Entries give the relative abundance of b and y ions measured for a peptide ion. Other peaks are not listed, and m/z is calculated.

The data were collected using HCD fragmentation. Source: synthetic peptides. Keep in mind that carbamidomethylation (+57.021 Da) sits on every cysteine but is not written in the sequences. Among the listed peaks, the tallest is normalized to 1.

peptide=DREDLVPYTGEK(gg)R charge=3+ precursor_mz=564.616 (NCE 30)
m_z=175.1190 ab=0.04 label=y1
m_z=273.6534 ab=0.01 label=y3^2
m_z=302.1641 ab=0.01 label=y4^2
m_z=352.6879 ab=0.05 label=y5^2
m_z=413.2087 ab=0.03 label=b7^2
m_z=417.2568 ab=0.07 label=y2
m_z=482.7460 ab=0.43 label=y7^2
m_z=516.2049 ab=0.23 label=b4
m_z=546.2994 ab=0.05 label=y3
m_z=603.3209 ab=0.33 label=y4
m_z=629.2889 ab=0.75 label=b5
m_z=704.3686 ab=0.63 label=y5
m_z=728.3574 ab=1.00 label=b6
m_z=867.4319 ab=0.26 label=y6
m_z=964.4847 ab=0.44 label=y7
m_z=988.4734 ab=0.06 label=b8

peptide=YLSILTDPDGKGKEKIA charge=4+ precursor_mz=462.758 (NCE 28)
m_z=203.1390 ab=0.04 label=y2
m_z=277.1547 ab=0.10 label=b2
m_z=323.2001 ab=0.03 label=y6^2
m_z=331.2340 ab=0.01 label=y3
m_z=348.2012 ab=0.42 label=y10^3
m_z=364.1867 ab=0.09 label=b3
m_z=386.5435 ab=0.05 label=y11^3
m_z=415.7584 ab=0.09 label=y8^2
m_z=457.9208 ab=0.01 label=y13^3
m_z=473.2718 ab=0.10 label=y9^2
m_z=477.2708 ab=0.28 label=b4
m_z=521.7982 ab=1.00 label=y10^2
m_z=524.6262 ab=0.01 label=y15^3
m_z=579.3117 ab=0.23 label=y11^2
m_z=590.3548 ab=0.04 label=b5
m_z=629.8355 ab=0.21 label=y12^2
m_z=630.8271 ab=0.03 label=b12^2
m_z=686.3776 ab=0.17 label=y13^2
m_z=742.9196 ab=0.01 label=y14^2
m_z=830.5094 ab=0.04 label=y8
m_z=945.5364 ab=0.01 label=y9
m_z=1042.5891 ab=0.02 label=y10

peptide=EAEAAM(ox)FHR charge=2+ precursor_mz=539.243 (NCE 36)
m_z=175.1190 ab=1.00 label=y1
m_z=201.0870 ab=0.96 label=b2
m_z=303.6445 ab=0.16 label=y4^2
m_z=312.1779 ab=0.58 label=y2
m_z=330.1296 ab=0.24 label=b3
m_z=339.1630 ab=0.25 label=y5^2
m_z=374.6816 ab=0.25 label=y6^2
m_z=439.2029 ab=0.10 label=y7^2
m_z=459.2463 ab=0.82 label=y3
m_z=472.2038 ab=0.03 label=b5
m_z=474.7214 ab=0.06 label=y8^2
m_z=606.2817 ab=0.49 label=y4
m_z=677.3188 ab=0.72 label=y5
m_z=748.3559 ab=0.67 label=y6
m_z=877.3985 ab=0.34 label=y7
m_z=948.4356 ab=0.04 label=y8

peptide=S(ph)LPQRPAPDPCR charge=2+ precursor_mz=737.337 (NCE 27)
m_z=175.1190 ab=0.02 label=y1
m_z=432.2024 ab=1.00 label=y3
m_z=597.2958 ab=0.38 label=y10^2
m_z=653.8379 ab=0.22 label=y11^2
m_z=662.3021 ab=0.01 label=b5
m_z=812.3719 ab=0.05 label=y7
m_z=1042.4717 ab=0.21 label=b9

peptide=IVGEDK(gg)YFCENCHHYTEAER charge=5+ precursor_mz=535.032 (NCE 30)
m_z=175.1190 ab=0.14 label=y1
m_z=213.1598 ab=0.21 label=b2
m_z=375.1987 ab=0.14 label=y3
m_z=453.2092 ab=0.07 label=y7^2
m_z=504.2412 ab=0.16 label=y4
m_z=521.7387 ab=0.15 label=y8^2
m_z=535.8771 ab=0.15 label=y12^3
m_z=584.9000 ab=0.24 label=y13^3
m_z=601.7540 ab=0.22 label=y9^2
m_z=605.2889 ab=0.20 label=y5
m_z=639.2544 ab=0.06 label=y14^3
m_z=658.7755 ab=0.31 label=y10^2
m_z=719.9670 ab=0.10 label=y15^3
m_z=723.2968 ab=0.51 label=y11^2
m_z=758.3093 ab=0.17 label=y16^3
m_z=768.3522 ab=0.25 label=y6
m_z=801.3235 ab=0.12 label=y17^3
m_z=803.3121 ab=1.00 label=y12^2
m_z=815.3372 ab=0.07 label=b12^2
m_z=820.3307 ab=0.27 label=y18^3
m_z=876.8463 ab=0.60 label=y13^2
m_z=905.4112 ab=0.17 label=y7
m_z=958.3779 ab=0.39 label=y14^2

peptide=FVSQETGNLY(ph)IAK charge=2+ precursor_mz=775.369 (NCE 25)
m_z=147.1128 ab=0.13 label=y1
m_z=218.1499 ab=0.20 label=y2
m_z=247.1441 ab=0.62 label=b2
m_z=331.2340 ab=0.18 label=y3
m_z=334.1761 ab=0.13 label=b3
m_z=462.2347 ab=0.11 label=b4
m_z=480.2335 ab=0.02 label=y8^2
m_z=544.7548 ab=0.02 label=y9^2
m_z=574.2637 ab=0.26 label=y4
m_z=591.2773 ab=0.23 label=b5
m_z=608.7841 ab=0.13 label=y10^2
m_z=652.3001 ab=0.74 label=y11^2
m_z=687.3477 ab=0.13 label=y5
m_z=692.3250 ab=0.06 label=b6
m_z=701.8344 ab=0.07 label=y12^2
m_z=749.3464 ab=0.04 label=b7
m_z=801.3906 ab=0.14 label=y6
m_z=858.4121 ab=0.65 label=y7
m_z=959.4598 ab=0.92 label=y8
m_z=976.4734 ab=0.06 label=b9
m_z=1088.5023 ab=0.62 label=y9
m_z=1216.5609 ab=0.04 label=y10
m_z=1219.5031 ab=0.06 label=b10
m_z=1303.5930 ab=1.00 label=y11
m_z=1332.5872 ab=0.02 label=b11
m_z=1402.6614 ab=0.02 label=y12
m_z=1403.6243 ab=0.04 label=b12

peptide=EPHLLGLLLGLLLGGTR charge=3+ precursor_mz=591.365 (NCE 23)
m_z=333.1881 ab=0.19 label=y3
m_z=390.2096 ab=1.00 label=y4
m_z=493.8053 ab=0.12 label=b9^2
m_z=503.2936 ab=0.58 label=y5
m_z=522.3160 ab=0.19 label=b10^2
m_z=578.8581 ab=0.58 label=b11^2
m_z=591.8821 ab=0.31 label=y12^2
m_z=616.3777 ab=0.35 label=y6
m_z=635.4001 ab=0.69 label=b12^2
m_z=691.9421 ab=0.27 label=b13^2
m_z=760.4352 ab=0.04 label=b7
m_z=786.4832 ab=0.31 label=y8
m_z=873.5193 ab=0.19 label=b8
m_z=986.6033 ab=0.04 label=b9
m_z=1043.6248 ab=0.23 label=b10
m_z=1156.7089 ab=0.15 label=b11

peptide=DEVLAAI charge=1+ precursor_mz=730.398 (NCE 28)
m_z=132.1019 ab=0.02 label=y1
m_z=203.1390 ab=0.10 label=y2
m_z=245.0768 ab=0.21 label=b2
m_z=274.1761 ab=0.03 label=y3
m_z=344.1452 ab=1.00 label=b3
m_z=387.2602 ab=0.16 label=y4
m_z=457.2293 ab=0.66 label=b4
m_z=486.3286 ab=0.03 label=y5
m_z=528.2664 ab=0.86 label=b5
m_z=599.3035 ab=0.76 label=b6

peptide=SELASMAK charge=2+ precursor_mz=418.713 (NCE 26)
m_z=147.1128 ab=0.03 label=y1
m_z=217.0819 ab=0.57 label=b2
m_z=218.1499 ab=0.07 label=y2
m_z=310.6754 ab=0.03 label=y6^2
m_z=330.1660 ab=0.06 label=b3
m_z=349.1904 ab=0.04 label=y3
m_z=401.2031 ab=0.02 label=b4
m_z=436.2224 ab=0.15 label=y4
m_z=507.2596 ab=0.42 label=y5
m_z=620.3436 ab=1.00 label=y6
m_z=749.3862 ab=0.04 label=y7

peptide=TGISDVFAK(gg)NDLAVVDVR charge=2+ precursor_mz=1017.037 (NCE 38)
m_z=159.0764 ab=0.04 label=b2
m_z=175.1190 ab=0.20 label=y1
m_z=272.1605 ab=0.08 label=b3
m_z=274.1874 ab=1.00 label=y2
m_z=359.1925 ab=0.03 label=b4
m_z=389.2143 ab=0.12 label=y3
m_z=474.2195 ab=0.09 label=b5
m_z=488.2827 ab=0.08 label=y4
m_z=573.2878 ab=0.04 label=b6
m_z=587.3511 ab=0.07 label=y5
m_z=658.3882 ab=0.14 label=y6
m_z=771.4723 ab=0.27 label=y7
m_z=886.4993 ab=0.11 label=y8
m_z=1000.5422 ab=0.30 label=y9
m_z=1242.6801 ab=0.17 label=y10
m_z=1313.7172 ab=0.20 label=y11
m_z=1460.7856 ab=0.21 label=y12
m_z=1559.8540 ab=0.03 label=y13

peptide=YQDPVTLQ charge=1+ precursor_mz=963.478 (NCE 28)
m_z=147.0764 ab=0.25 label=y1
m_z=260.1605 ab=0.08 label=y2
m_z=292.1292 ab=0.29 label=b2
m_z=361.2082 ab=0.21 label=y3
m_z=407.1561 ab=0.75 label=b3
m_z=504.2089 ab=0.18 label=b4
m_z=557.3293 ab=1.00 label=y5
m_z=603.2773 ab=0.40 label=b5
m_z=672.3563 ab=0.20 label=y6
m_z=704.3250 ab=0.41 label=b6
m_z=817.4091 ab=0.74 label=b7

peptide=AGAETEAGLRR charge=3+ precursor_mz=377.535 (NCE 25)
m_z=129.0659 ab=0.13 label=b2
m_z=175.1190 ab=0.04 label=y1
m_z=200.1030 ab=0.03 label=b3
m_z=286.6850 ab=0.06 label=y5^2
m_z=351.2063 ab=0.04 label=y6^2
m_z=401.7301 ab=0.32 label=y7^2
m_z=466.2514 ab=0.37 label=y8^2
m_z=501.7700 ab=0.52 label=y9^2
m_z=530.2807 ab=1.00 label=y10^2

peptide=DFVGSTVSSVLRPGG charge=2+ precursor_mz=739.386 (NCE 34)
m_z=230.1135 ab=0.34 label=y3
m_z=263.1026 ab=0.95 label=b2
m_z=362.1711 ab=0.19 label=b3
m_z=386.2146 ab=0.24 label=y4
m_z=419.1925 ab=0.14 label=b4
m_z=499.2987 ab=0.24 label=y5
m_z=506.2245 ab=0.03 label=b5
m_z=598.3671 ab=0.12 label=y6
m_z=607.2722 ab=0.02 label=b6
m_z=685.3992 ab=0.29 label=y7
m_z=706.3406 ab=0.01 label=b7
m_z=772.4312 ab=1.00 label=y8
m_z=871.4996 ab=0.46 label=y9
m_z=972.5472 ab=0.33 label=y10
m_z=1059.5793 ab=0.22 label=y11
m_z=1116.6007 ab=0.87 label=y12
m_z=1215.6692 ab=0.11 label=y13
m_z=1248.6583 ab=0.12 label=b12

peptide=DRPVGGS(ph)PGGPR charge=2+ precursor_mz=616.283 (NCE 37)
m_z=175.1190 ab=0.07 label=y1
m_z=272.1353 ab=0.29 label=b2
m_z=272.1717 ab=0.08 label=y2
m_z=329.1932 ab=0.08 label=y3
m_z=369.1881 ab=0.02 label=b3
m_z=386.2146 ab=0.01 label=y4
m_z=468.2565 ab=0.02 label=b4
m_z=480.7186 ab=0.03 label=y10^2
m_z=483.2674 ab=1.00 label=y5
m_z=525.2780 ab=0.03 label=b5
m_z=558.7691 ab=0.27 label=y11^2
m_z=582.2994 ab=0.03 label=b6
m_z=903.3720 ab=0.01 label=b9
m_z=960.4299 ab=0.10 label=y10